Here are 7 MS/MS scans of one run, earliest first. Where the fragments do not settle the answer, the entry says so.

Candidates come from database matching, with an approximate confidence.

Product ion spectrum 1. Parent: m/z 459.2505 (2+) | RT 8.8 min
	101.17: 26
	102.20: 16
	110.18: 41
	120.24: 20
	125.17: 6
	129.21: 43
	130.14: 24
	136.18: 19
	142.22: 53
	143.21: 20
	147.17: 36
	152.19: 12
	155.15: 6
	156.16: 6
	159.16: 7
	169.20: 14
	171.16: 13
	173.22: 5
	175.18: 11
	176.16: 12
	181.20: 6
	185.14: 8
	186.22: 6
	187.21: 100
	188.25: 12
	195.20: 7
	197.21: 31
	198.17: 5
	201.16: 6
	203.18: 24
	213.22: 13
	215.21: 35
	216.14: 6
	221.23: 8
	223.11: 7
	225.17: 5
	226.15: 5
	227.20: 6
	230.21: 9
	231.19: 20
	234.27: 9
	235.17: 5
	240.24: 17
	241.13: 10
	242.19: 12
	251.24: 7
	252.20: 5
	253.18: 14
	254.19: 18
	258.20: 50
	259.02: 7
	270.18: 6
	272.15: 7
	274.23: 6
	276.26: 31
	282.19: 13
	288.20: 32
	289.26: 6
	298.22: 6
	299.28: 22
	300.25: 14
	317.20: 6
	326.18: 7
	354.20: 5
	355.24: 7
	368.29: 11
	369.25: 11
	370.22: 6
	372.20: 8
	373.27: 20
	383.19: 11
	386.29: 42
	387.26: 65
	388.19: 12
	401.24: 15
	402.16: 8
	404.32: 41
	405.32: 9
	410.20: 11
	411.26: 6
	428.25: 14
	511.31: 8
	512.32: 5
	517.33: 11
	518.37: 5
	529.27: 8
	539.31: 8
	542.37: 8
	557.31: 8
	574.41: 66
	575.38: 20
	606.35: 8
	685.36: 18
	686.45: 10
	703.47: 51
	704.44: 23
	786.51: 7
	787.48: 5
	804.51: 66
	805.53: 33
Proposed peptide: ITEGIQEK
Confidence: 99%
Close rivals: nothing close
Matched intensity: 39%
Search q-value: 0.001
Labelled peaks: [(187.21, "a(2)"), (804.51, "y(7)"), (574.41, "y(5)"), (703.47, "y(6)"), (129.21, "y(1)-H2O"), (404.32, "y(3)"), (147.17, "y(1)"), (215.21, "b(2)"), (805.53, "y(7) M+1"), (197.21, "b(2)-H2O"), (276.26, "y(2)"), (704.44, "y(6) M+1"), (373.27, "a(4)"), (575.38, "y(5) M+1"), (401.24, "b(4)"), (517.33, "y(4)"), (383.19, "b(4)-H2O"), (405.32, "y(3) M+1"), (326.18, "b(3)-H2O"), (786.51, "y(7)-H2O")]

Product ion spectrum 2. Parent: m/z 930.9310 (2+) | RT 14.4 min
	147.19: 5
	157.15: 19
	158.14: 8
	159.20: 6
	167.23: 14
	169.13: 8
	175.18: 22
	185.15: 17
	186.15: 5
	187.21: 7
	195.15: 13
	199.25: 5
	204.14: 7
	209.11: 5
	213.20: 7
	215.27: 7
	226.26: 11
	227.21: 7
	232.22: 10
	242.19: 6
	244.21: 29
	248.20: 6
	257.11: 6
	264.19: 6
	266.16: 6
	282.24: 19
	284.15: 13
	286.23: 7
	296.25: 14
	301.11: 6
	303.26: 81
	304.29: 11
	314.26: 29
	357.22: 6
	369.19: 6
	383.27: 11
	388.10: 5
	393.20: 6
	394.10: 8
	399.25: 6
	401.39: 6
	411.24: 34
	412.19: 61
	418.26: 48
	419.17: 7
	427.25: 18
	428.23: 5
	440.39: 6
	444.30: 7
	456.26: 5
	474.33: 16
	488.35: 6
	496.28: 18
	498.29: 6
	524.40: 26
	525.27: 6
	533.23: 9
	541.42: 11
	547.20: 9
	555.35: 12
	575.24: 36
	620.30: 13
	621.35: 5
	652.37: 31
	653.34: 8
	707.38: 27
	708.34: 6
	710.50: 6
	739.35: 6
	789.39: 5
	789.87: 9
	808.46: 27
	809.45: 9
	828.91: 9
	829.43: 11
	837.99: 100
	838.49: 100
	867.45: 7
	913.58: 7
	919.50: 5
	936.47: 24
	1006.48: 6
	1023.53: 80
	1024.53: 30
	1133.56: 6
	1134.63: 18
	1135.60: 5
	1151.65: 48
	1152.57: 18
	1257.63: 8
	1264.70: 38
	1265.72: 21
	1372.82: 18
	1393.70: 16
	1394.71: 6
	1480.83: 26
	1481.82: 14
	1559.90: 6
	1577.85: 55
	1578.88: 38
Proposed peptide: VSPPSELQSQTSSDDAGR
Confidence: 99%
Close rivals: nothing close
Matched intensity: 60%
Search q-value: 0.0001
Labelled peaks: [(837.99, "y(16) 2+"), (838.49, "b(8)"), (303.26, "y(3)"), (1023.53, "y(10)"), (1577.85, "y(15)"), (418.26, "y(4)"), (1151.65, "y(11)"), (1578.88, "y(15) M+1"), (1264.70, "y(12)"), (1024.53, "y(10) M+1"), (707.38, "y(7)"), (808.46, "y(8)"), (1480.83, "y(14)"), (936.47, "y(9)"), (175.18, "y(1)"), (1265.72, "y(12) M+1"), (157.15, "y(1)-H2O"), (1134.63, "y(11)-NH3"), (1152.57, "y(11) M+1"), (1393.70, "y(13)"), (1481.82, "y(14) M+1"), (620.30, "y(6)"), (284.15, "b(3)"), (232.22, "y(2)"), (533.23, "y(5)"), (809.45, "y(8) M+1"), (828.91, "y(16)-H2O 2+"), (169.13, "b(2)-H2O"), (286.23, "y(3)-NH3"), (419.17, "y(4) M+1"), (215.27, "y(2)-NH3"), (187.21, "b(2)"), (710.50, "b(7)"), (1006.48, "y(10)-NH3"), (266.16, "b(3)-H2O"), (1133.56, "y(11)-H2O"), (1394.71, "y(13) M+1"), (440.39, "a(5)"), (708.34, "y(7) M+1"), (1559.90, "y(15)-H2O"), (1135.60, "y(11)-NH3 M+1"), (919.50, "y(9)-NH3"), (789.39, "y(15) 2+"), (621.35, "y(6) M+1")]

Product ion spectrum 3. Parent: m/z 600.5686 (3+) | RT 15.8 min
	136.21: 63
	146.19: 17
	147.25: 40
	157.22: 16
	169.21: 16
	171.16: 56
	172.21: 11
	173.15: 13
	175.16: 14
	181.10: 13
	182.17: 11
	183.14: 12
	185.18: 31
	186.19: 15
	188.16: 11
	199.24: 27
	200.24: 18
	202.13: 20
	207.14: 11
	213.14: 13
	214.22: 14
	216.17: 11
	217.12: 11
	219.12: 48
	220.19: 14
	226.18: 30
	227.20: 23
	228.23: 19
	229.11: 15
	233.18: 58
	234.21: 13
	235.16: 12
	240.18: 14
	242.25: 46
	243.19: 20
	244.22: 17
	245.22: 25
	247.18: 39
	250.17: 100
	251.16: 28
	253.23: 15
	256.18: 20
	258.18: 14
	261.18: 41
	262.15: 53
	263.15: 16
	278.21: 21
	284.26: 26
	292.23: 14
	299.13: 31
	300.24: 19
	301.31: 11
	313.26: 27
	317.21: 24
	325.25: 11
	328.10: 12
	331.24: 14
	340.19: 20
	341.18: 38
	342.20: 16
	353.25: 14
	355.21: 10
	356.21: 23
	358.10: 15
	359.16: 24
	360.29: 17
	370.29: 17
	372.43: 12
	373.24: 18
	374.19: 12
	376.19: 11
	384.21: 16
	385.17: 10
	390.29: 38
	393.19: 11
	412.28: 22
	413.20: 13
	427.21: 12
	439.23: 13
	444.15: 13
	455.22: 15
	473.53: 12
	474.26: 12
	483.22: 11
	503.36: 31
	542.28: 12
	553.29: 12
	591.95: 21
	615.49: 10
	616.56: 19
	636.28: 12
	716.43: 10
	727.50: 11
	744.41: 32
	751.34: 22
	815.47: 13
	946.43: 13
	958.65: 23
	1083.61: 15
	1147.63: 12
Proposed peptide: NYDMESNMDM(+15.99)YKDK
Confidence: 80%
Close rivals: NYDMESNM(+15.99)DMYKDK (15%)
The doubt is over which residue is modified.
Labelled peaks, assuming the first: [(250.17, "a(2)"), (136.21, "imm. Y"), (262.15, "y(2)"), (261.18, "b(2)-NH3"), (147.25, "y(1)"), (390.29, "y(3)"), (278.21, "b(2)"), (815.47, "y(6)"), (946.43, "y(7)"), (553.29, "y(4)"), (636.28, "b(5)-NH3"), (1147.63, "y(9)"), (376.19, "b(3)-NH3"), (393.19, "b(3)")]

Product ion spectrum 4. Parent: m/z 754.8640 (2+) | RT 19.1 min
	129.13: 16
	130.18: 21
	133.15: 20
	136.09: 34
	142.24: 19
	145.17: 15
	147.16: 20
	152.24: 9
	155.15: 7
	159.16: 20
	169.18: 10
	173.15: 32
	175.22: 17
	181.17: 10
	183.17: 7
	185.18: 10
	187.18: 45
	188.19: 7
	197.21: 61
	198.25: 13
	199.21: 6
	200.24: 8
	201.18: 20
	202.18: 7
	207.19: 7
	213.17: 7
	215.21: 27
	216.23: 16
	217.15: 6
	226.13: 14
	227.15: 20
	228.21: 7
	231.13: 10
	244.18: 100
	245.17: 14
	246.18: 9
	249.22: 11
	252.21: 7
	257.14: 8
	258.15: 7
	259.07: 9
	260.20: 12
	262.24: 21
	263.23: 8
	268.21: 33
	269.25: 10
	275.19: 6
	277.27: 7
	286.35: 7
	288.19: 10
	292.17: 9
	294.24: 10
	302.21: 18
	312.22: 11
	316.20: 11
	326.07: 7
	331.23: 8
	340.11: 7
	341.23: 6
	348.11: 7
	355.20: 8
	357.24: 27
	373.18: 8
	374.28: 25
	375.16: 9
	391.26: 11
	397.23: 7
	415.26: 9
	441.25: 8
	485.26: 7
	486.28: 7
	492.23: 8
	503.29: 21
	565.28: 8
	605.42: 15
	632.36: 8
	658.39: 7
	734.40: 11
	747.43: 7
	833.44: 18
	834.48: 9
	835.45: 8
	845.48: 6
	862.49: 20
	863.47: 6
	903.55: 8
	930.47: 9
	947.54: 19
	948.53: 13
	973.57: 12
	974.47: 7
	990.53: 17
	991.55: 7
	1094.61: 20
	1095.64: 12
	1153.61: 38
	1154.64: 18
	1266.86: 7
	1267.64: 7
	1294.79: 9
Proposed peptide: LTAEFNSNEENIK
Confidence: 99%
Close rivals: nothing close
Matched intensity: 31%
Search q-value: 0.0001
Labelled peaks: [(197.21, "b(2)-H2O"), (187.18, "a(2)"), (268.21, "b(3)-H2O"), (215.21, "b(2)"), (357.24, "y(3)-NH3"), (374.28, "y(3)"), (503.29, "y(4)"), (147.16, "y(1)"), (1094.61, "y(9)"), (947.54, "y(8)"), (833.44, "y(7)"), (129.13, "y(1)-H2O"), (948.53, "y(8) M+1"), (1095.64, "y(9) M+1"), (260.20, "y(2)"), (930.47, "y(8)-NH3"), (415.26, "b(4)"), (834.48, "y(7) M+1"), (632.36, "y(5)"), (286.35, "b(3)"), (486.28, "y(4)-NH3"), (485.26, "y(4)-H2O"), (658.39, "b(6)-H2O"), (397.23, "b(4)-H2O")]

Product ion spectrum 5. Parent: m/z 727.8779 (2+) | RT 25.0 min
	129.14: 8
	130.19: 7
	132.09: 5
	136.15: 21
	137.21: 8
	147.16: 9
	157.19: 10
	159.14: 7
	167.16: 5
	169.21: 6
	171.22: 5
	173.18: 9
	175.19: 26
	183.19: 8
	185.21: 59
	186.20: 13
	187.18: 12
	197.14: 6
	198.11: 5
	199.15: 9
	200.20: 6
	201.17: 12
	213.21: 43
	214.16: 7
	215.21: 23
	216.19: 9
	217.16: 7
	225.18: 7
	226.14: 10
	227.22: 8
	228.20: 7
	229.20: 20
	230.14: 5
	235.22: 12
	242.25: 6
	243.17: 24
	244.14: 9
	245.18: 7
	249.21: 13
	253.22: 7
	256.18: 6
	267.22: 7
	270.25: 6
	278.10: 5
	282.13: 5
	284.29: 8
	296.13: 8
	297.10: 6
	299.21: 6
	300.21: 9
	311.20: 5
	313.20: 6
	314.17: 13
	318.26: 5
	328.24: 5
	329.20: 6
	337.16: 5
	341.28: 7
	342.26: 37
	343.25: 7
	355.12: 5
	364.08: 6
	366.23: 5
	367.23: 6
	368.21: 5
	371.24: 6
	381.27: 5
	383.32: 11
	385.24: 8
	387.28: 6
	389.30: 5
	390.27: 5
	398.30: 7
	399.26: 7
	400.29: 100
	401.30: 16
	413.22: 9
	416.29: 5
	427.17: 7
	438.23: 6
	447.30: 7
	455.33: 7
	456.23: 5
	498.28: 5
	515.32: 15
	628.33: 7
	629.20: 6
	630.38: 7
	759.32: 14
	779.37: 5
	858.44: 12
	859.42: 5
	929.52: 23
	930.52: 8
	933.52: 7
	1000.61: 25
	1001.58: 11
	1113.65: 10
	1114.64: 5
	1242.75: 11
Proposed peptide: IVELAAVEDDPQR
Confidence: 99%
Close rivals: nothing close
Matched intensity: 44%
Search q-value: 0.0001
Labelled peaks: [(400.29, "y(3)"), (185.21, "a(2)"), (213.21, "b(2)"), (342.26, "b(3)"), (175.19, "y(1)"), (1000.61, "y(9)"), (929.52, "y(8)"), (401.30, "y(3) M+1"), (515.32, "y(4)"), (759.32, "y(6)"), (314.17, "a(3)"), (858.44, "y(7)"), (383.32, "y(3)-NH3"), (1242.75, "y(11)"), (1001.58, "y(9) M+1"), (157.19, "y(1)-H2O"), (1113.65, "y(10)"), (930.52, "y(8) M+1"), (630.38, "y(5)"), (455.33, "b(4)"), (859.42, "y(7) M+1"), (1114.64, "y(10) M+1")]

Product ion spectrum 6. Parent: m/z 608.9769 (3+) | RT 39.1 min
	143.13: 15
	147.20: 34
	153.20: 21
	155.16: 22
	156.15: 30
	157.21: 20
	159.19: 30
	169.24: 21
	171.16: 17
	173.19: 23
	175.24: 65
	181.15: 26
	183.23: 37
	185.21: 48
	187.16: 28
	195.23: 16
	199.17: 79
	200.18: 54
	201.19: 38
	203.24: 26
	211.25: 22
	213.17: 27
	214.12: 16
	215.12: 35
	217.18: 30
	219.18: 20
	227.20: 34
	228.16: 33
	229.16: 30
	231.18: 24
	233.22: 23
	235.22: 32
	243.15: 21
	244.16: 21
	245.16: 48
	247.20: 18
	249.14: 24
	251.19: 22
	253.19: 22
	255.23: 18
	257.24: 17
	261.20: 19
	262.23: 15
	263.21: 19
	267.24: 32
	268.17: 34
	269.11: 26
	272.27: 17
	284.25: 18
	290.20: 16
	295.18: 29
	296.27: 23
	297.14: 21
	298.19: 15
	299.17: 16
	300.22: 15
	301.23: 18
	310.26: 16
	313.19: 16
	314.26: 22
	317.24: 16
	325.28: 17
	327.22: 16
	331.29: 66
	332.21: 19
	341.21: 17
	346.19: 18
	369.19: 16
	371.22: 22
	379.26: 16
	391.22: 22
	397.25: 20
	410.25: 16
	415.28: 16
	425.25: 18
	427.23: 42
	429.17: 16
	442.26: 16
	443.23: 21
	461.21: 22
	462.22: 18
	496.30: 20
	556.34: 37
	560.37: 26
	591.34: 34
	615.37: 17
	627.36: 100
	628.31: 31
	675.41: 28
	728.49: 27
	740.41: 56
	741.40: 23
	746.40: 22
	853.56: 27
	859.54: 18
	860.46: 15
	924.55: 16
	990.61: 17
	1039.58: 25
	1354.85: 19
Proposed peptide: ILPM(+15.99)SEVDALIAEHDR
Confidence: 99%
Close rivals: nothing close
Matched intensity: 24%
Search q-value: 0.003
Labelled peaks: [(627.36, "y(5)"), (199.17, "a(2)"), (175.24, "y(1)"), (740.41, "y(6)"), (427.23, "y(3)"), (556.34, "y(4)"), (227.20, "b(2)"), (628.31, "y(5) M+1"), (853.56, "y(7)"), (1039.58, "y(9)"), (741.40, "y(6) M+1"), (314.26, "y(5) 2+"), (1354.85, "y(12)"), (924.55, "y(8)"), (410.25, "y(3)-NH3"), (290.20, "y(2)")]

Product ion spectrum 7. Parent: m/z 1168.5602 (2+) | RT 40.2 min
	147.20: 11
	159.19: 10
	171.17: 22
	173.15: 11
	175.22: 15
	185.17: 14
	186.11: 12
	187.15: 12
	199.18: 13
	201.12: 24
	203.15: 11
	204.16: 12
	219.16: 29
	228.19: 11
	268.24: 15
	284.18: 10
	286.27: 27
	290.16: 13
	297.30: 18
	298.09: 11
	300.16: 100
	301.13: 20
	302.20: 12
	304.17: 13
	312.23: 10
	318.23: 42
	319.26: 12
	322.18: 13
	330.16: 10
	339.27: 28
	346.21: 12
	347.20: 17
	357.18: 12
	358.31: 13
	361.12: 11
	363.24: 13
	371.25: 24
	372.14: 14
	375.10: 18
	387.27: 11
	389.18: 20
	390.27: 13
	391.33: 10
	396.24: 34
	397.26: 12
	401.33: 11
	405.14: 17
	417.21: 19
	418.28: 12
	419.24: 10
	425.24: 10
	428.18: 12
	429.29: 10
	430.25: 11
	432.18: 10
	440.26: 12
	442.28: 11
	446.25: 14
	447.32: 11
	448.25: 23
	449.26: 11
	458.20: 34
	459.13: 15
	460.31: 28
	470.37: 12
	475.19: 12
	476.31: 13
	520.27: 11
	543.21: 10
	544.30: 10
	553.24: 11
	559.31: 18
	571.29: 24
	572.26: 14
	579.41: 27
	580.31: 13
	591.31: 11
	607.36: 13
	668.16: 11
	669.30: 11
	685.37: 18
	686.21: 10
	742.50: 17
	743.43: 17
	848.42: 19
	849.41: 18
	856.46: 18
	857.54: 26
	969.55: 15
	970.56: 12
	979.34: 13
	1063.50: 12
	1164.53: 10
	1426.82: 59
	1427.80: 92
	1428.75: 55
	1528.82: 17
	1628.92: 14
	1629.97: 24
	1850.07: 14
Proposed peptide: MSVVAGYTTPGSSEINYMTTVK
Confidence: 99%
Close rivals: nothing close
Matched intensity: 28%
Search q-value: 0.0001
Labelled peaks: [(300.16, "b(3)-H2O"), (1426.82, "y(13)"), (318.23, "b(3)"), (219.16, "b(2)"), (460.31, "a(5)"), (579.41, "y(5)"), (201.12, "b(2)-H2O"), (448.25, "y(4)"), (417.21, "b(4)"), (856.46, "y(7)"), (742.50, "y(6)"), (347.20, "y(3)"), (969.55, "y(8)"), (1628.92, "y(15)"), (580.31, "y(5) M+1"), (290.16, "a(3)"), (470.37, "b(5)-H2O"), (147.20, "y(1)"), (228.19, "y(2)-H2O")]

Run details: Sample: Apis mellifera. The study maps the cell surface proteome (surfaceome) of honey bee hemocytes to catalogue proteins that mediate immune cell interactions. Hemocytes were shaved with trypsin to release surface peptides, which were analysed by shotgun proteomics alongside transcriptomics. Proteins were proteolysed with trypsin. Instrument: Orbitrap Exploris 240; fragmentation: HCD. Expect fragment mass errors of up to 0.5 m/z.